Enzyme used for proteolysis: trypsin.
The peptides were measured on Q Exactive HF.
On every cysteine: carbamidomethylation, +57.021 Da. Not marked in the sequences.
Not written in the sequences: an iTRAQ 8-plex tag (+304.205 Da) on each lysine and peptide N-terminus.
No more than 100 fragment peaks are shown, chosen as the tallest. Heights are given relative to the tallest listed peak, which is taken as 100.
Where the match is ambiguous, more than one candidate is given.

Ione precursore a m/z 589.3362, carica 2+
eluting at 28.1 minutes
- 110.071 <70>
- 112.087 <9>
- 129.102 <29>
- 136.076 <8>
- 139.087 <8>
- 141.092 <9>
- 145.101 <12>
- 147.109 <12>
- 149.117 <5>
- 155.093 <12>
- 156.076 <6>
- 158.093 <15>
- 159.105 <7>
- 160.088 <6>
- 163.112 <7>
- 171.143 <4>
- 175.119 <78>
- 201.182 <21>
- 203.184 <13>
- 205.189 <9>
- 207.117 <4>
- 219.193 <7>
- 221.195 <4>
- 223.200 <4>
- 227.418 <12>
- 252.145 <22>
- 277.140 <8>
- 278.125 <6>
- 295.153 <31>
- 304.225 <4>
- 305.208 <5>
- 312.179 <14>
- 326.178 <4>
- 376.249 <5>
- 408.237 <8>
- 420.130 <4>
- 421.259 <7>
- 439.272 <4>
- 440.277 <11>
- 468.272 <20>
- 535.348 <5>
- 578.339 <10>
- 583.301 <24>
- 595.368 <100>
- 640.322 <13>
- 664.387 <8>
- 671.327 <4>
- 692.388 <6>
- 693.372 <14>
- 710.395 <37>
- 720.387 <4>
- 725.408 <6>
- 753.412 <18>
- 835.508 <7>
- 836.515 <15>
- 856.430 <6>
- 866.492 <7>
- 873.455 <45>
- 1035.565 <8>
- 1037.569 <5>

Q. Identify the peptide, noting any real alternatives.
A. YN[Deamidated]GLIHR, 99%

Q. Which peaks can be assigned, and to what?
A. 175.12: y_1 | 312.18: y_2 | 595.37: y_5 | 710.40: y_6 | 468.27: b_1 | 583.30: b_2 | 640.32: b_3 | 753.41: b_4 | 866.49: b_5 | 158.09: y_1-NH3 | 295.15: y_2-NH3 | 408.24: y_3-NH3 | 578.34: y_5-NH3 | 693.37: y_6-NH3 | 440.28: a_1 | 421.26: int. GLIH | 110.07: H immonium | 112.09: R-NH3 immonium | 136.08: Y immonium

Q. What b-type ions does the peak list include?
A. b1, b2, b3, b4 and b5.